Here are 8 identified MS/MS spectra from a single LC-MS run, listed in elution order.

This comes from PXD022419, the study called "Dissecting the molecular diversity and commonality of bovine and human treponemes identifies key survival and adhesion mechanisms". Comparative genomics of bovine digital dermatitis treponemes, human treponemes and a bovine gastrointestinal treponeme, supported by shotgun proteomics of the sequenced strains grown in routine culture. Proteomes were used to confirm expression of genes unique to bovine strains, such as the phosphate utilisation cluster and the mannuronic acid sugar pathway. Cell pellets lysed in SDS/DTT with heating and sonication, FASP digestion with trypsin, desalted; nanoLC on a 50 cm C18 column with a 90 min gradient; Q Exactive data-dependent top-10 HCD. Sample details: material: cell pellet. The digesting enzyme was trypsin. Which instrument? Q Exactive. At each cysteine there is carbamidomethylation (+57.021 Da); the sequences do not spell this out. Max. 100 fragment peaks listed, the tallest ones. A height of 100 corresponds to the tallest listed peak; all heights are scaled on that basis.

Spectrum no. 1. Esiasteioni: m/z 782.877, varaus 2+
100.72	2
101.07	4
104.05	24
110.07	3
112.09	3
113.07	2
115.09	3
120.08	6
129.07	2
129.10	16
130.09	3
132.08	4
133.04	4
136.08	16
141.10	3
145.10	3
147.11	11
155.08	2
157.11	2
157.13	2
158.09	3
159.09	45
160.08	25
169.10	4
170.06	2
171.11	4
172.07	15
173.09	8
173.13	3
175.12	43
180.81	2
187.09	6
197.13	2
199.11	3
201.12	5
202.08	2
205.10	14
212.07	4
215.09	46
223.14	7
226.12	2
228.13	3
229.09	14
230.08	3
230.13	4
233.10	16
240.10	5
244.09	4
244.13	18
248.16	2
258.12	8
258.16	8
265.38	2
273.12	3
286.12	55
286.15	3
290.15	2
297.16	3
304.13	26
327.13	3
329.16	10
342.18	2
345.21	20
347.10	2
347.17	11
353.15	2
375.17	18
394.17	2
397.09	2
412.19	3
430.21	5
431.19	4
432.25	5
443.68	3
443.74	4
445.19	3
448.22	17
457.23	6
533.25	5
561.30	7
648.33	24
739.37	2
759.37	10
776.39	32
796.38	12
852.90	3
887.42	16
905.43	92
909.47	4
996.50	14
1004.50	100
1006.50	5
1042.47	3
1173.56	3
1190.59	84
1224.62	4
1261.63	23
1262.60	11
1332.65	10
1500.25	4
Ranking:
1. MTAAWVEQSIGTDR (confidence 99%)
Labelled peaks: Q immonium at 101.07, M immonium at 104.05, R-NH3 immonium at 112.09, internal TA-CO at 145.10, internal TA-H2O at 155.08, y1-H2O at 157.11, y1-NH3 at 158.09, W immonium at 159.09, internal IG at 171.11, internal TA at 173.09, internal SI-CO at 173.13, y1 at 175.12, internal SI at 201.12, a2 at 205.10, b2-H2O at 215.09, internal TAA-H2O at 226.12, internal AW-CO at 230.13, b2 at 233.10, internal TAA at 244.13, internal AW at 258.12, y2-NH3 at 273.12, b3-H2O at 286.12, y2 at 290.15, b3 at 304.13, internal AAW at 329.16, a4 at 347.17, b4 at 375.17, y4-H2O at 430.21, y4-NH3 at 431.19, y4 at 448.22, y5 at 561.30, y6 at 648.33, y7-NH3 at 759.37, y7 at 776.39, y8-H2O at 887.42, y8 at 905.43, y9 at 1004.50, y10-NH3 at 1173.56, y10 at 1190.59, y11 at 1261.63, y12 at 1332.65
Looks chimeric with: NGGLDLSLGGSYSPTK [z=2] - y1 at 147.11, b2 at 172.07, b3 at 229.09, y2 at 248.16, y3 at 345.21, y4 at 432.25, y7 at 739.37, y8 at 796.38, y9 at 909.47, y10 at 996.50, y12 at 1224.62

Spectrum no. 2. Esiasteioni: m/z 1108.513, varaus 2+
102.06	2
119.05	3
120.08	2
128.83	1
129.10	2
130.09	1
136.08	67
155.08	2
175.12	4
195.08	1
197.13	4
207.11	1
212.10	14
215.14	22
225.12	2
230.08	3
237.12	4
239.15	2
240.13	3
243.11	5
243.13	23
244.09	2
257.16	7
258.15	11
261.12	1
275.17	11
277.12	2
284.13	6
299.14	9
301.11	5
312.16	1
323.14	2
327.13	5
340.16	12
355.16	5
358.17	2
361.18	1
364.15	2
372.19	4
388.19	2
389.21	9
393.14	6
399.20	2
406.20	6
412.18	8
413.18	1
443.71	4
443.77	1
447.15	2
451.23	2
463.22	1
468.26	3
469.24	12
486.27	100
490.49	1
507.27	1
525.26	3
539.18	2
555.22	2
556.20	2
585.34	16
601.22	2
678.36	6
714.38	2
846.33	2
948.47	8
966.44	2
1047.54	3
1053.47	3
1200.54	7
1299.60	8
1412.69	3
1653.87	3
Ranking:
1. ELYYNDAGNEVSFEVPNQK (confidence 99%)
Labelled peaks: a1 at 102.06, F immonium at 120.08, y1-H2O at 129.10, y1-NH3 at 130.09, Y immonium at 136.08, internal VP at 197.13, internal PN at 212.10, a2 at 215.14, b2-H2O at 225.12, internal ND at 230.08, internal NQ at 243.11, b2 at 243.13, internal NE at 244.09, y2-H2O at 257.16, y2-NH3 at 258.15, y2 at 275.17, internal FE at 277.12, internal YY-CO at 299.14, internal NDA at 301.11, internal YY at 327.13, internal PNQ at 340.16, internal SFE at 364.15, y3-NH3 at 372.19, b3-H2O at 388.19, y3 at 389.21, internal YND at 393.14, b3 at 406.20, internal EVSF at 463.22, y4-H2O at 468.26, y4-NH3 at 469.24, y4 at 486.27, y5 at 585.34, y6 at 714.38, y8 at 948.47, y9 at 1047.54

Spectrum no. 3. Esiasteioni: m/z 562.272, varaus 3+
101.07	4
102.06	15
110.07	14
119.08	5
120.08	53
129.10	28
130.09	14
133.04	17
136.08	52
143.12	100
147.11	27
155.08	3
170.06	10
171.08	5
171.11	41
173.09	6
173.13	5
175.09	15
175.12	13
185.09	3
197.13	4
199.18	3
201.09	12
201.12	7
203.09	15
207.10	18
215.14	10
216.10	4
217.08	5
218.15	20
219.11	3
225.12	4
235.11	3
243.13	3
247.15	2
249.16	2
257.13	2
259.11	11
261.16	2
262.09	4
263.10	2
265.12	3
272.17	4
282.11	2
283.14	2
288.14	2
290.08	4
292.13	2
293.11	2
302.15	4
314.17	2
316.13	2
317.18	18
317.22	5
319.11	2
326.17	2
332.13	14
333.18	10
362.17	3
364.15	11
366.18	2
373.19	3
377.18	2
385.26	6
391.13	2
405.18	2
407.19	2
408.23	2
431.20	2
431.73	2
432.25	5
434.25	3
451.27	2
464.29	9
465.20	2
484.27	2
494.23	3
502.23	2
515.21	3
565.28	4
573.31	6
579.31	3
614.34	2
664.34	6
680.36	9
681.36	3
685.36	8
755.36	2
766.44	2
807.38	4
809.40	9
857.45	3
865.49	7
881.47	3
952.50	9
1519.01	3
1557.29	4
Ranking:
1. AVMAELTCETDFVAK (confidence 99%)
Labelled peaks: E immonium at 102.06, F immonium at 120.08, y1-H2O at 129.10, y1-NH3 at 130.09, C(cam) immonium at 133.04, a2 at 143.12, y1 at 147.11, b2 at 171.11, y2-NH3 at 201.12, y2 at 218.15, b3 at 302.15, internal AEL at 314.17, y3 at 317.22, internal MAE at 332.13, internal DFV at 362.17, internal TDF at 364.15, b4 at 373.19, internal TCE at 391.13, internal VMAE at 431.20, y4 at 464.29, b5 at 502.23, y5 at 579.31, y6 at 680.36, y14++ at 807.38, y7 at 809.40
Looks chimeric with: DLHGAAVYTAAYLYR [z=3] - y1 at 175.12, b3 at 366.18, y3 at 451.27, b6 at 565.28, b7 at 664.34, y7 at 857.45

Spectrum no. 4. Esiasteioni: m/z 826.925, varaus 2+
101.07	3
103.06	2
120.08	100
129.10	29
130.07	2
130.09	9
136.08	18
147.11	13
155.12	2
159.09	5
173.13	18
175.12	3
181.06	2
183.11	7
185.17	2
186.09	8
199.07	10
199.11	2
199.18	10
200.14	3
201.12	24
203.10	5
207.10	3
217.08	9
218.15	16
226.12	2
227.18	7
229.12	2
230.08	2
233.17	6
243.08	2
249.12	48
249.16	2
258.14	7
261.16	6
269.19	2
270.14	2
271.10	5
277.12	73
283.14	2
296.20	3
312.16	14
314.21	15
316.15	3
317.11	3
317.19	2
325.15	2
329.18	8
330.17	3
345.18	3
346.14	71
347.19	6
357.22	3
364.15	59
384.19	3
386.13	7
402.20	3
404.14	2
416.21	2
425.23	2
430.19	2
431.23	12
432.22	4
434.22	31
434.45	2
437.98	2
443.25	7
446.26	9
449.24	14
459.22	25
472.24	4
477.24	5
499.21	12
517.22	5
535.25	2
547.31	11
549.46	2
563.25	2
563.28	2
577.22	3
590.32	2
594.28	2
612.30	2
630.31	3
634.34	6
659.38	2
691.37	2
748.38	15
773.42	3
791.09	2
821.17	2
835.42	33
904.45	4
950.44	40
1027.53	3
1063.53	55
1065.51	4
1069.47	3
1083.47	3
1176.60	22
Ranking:
1. FESLIIDSGGSLSEAK (confidence 99%)
Labelled peaks: F immonium at 120.08, y1-H2O at 129.10, y1-NH3 at 130.09, y1 at 147.11, internal ES-H2O at 199.07, internal LI-CO at 199.18, y2-H2O at 200.14, y2-NH3 at 201.12, internal ES at 217.08, y2 at 218.15, internal LI at 227.18, internal ID at 229.12, a2 at 249.12, internal GSL at 258.14, b2 at 277.12, internal SLI-H2O at 296.20, internal SLI at 314.21, internal IDS at 316.15, internal DSGG at 317.11, y3-H2O at 329.18, y3-NH3 at 330.17, b3-H2O at 346.14, y3 at 347.19, b3 at 364.15, y4-H2O at 416.21, y4 at 434.22, internal ESLI at 443.25, b4-H2O at 459.22, b4 at 477.24, y5 at 547.31, b5 at 590.32, y6 at 634.34, y7 at 691.37, y8 at 748.38, y9 at 835.42, y10 at 950.44, y11 at 1063.53, y12 at 1176.60

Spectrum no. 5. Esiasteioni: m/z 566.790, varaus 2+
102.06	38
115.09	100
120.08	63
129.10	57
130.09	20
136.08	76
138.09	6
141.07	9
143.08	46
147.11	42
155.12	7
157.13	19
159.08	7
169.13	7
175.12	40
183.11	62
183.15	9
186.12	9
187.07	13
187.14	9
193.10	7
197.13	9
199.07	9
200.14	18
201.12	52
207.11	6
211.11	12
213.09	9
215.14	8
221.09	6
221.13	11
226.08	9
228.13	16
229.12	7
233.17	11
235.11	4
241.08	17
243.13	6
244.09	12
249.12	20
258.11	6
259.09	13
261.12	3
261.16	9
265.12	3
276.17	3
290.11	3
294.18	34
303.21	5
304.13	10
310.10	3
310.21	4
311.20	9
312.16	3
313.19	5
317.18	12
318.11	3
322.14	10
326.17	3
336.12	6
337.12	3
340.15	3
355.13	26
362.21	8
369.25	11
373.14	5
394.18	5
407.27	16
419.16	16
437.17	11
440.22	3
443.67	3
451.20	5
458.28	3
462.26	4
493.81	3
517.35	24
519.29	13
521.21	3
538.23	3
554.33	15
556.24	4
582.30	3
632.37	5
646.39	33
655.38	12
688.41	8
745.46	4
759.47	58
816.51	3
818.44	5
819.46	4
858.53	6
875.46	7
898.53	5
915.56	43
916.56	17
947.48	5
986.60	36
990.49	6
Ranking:
1. AADGYTFLFK (confidence 99%)
Labelled peaks: a2 at 115.09, F immonium at 120.08, y1-H2O at 129.10, y1-NH3 at 130.09, Y immonium at 136.08, b2 at 143.08, y1 at 147.11, internal ADG at 244.09, b3 at 258.11, y2-H2O at 276.17, y2 at 294.18, internal GYT-H2O at 304.13, internal GYT at 322.14, internal DGY at 336.12, internal TFL at 362.21, y3 at 407.27, internal DGYT at 437.17, y4 at 554.33, y5 at 655.38, y6 at 818.44, y7 at 875.46, y8 at 990.49
Looks chimeric with: EVEENLAGVIETLKR [z=3] - y1 at 175.12, b2 at 229.12, y2 at 303.21, y4 at 517.35, y5 at 646.39, y6 at 759.47, y8 at 915.56, y9 at 986.60

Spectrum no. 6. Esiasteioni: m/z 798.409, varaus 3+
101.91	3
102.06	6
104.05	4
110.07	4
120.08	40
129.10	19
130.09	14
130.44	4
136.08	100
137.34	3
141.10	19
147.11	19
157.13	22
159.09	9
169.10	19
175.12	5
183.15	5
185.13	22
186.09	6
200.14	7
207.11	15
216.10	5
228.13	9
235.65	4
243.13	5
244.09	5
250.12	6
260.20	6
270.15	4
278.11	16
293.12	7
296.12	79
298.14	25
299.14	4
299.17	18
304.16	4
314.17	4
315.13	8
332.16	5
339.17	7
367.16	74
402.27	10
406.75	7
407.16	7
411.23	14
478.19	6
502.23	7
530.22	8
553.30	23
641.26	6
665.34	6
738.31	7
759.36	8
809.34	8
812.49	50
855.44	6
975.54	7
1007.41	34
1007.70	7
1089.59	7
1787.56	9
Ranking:
1. (pyro)-QSPAYYENAIAINYPAELAAIK (confidence 90%)
Labelled peaks: E immonium at 102.06, y1-H2O at 129.10, y1-NH3 at 130.09, Y immonium at 136.08, internal PA-CO at 141.10, y1 at 147.11, internal AI-CO at 157.13, internal PA at 169.10, internal AI at 185.13, internal NA at 186.09, internal IN-CO at 200.14, internal EN-CO at 216.10, internal IN at 228.13, internal EL at 243.13, internal EN at 244.09, y2 at 260.20, b3-H2O at 278.11, internal YE at 293.12, b3 at 296.12, internal PAE at 298.14, internal NAI at 299.17, internal AEL at 314.17, internal ENA at 315.13, a4 at 339.17, b4 at 367.16, y4 at 402.27, y8++ at 406.75, internal YEN at 407.16, internal PAEL at 411.23, internal YENA at 478.19, a5 at 502.23, b5 at 530.22, internal PAELAA at 553.30, internal PAYYEN at 738.31, y8 at 812.49, y9 at 975.54, b9 at 1007.41, y10 at 1089.59

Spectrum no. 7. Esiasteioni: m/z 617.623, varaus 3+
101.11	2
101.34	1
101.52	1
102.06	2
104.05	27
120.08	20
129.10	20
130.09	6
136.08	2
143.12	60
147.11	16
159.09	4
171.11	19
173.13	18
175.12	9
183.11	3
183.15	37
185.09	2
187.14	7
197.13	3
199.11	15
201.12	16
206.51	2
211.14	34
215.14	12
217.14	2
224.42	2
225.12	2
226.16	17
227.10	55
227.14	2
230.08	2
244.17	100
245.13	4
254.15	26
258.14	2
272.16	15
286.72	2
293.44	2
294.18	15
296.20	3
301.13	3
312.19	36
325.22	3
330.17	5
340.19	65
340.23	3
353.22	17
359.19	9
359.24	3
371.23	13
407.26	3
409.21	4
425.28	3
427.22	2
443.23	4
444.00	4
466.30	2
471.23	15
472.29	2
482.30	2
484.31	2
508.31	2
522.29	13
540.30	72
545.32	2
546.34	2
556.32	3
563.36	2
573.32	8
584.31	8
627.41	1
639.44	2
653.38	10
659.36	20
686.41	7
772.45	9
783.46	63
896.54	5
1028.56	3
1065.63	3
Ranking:
1. NDNDEVFNMINWIAR (confidence 90%)
Labelled peaks: E immonium at 102.06, M immonium at 104.05, F immonium at 120.08, W immonium at 159.09, y1 at 175.12, b2 at 230.08, y3 at 359.24, y4 at 545.32, y5 at 659.36, y6 at 772.45
Looks chimeric with: GITVLPEIMIPLTIDPK [z=3] - y1 at 147.11, b2 at 171.11, y2 at 244.17, b3 at 272.16, y3 at 359.19, b4 at 371.23, b5 at 484.31, y5 at 573.32, y6 at 686.41, y7 at 783.46, y8 at 896.54

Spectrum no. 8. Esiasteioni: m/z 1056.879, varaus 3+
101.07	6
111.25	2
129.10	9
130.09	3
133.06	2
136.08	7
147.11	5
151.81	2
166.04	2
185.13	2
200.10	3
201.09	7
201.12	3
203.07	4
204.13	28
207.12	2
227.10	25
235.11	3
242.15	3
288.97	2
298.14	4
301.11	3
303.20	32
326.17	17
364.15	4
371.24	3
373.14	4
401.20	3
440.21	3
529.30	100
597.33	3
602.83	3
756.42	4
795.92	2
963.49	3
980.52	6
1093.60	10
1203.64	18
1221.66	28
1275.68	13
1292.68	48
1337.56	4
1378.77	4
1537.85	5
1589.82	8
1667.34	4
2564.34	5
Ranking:
1. QGDVIRPDVLQAIDSLAEYAEENIPEVGK (confidence 90%)
Labelled peaks: a1 at 101.07, y1-H2O at 129.10, y1-NH3 at 130.09, Y immonium at 136.08, y1 at 147.11, internal AI at 185.13, internal QA at 200.10, internal AE at 201.09, internal SL at 201.12, internal DS at 203.07, y2 at 204.13, internal PE at 227.10, internal YA at 235.11, internal LQ at 242.15, b3 at 301.11, y3 at 303.20, internal PEV at 326.17, internal AEY at 364.15, internal EEN at 373.14, internal SLAE at 401.20, y5 at 529.30, b11-NH3++ at 602.83, y7 at 756.42, b15-NH3++ at 795.92, b9-NH3 at 963.49, b9 at 980.52, b10 at 1093.60, b11-H2O at 1203.64, b11 at 1221.66, b12-NH3 at 1275.68, b12 at 1292.68, b15-H2O at 1589.82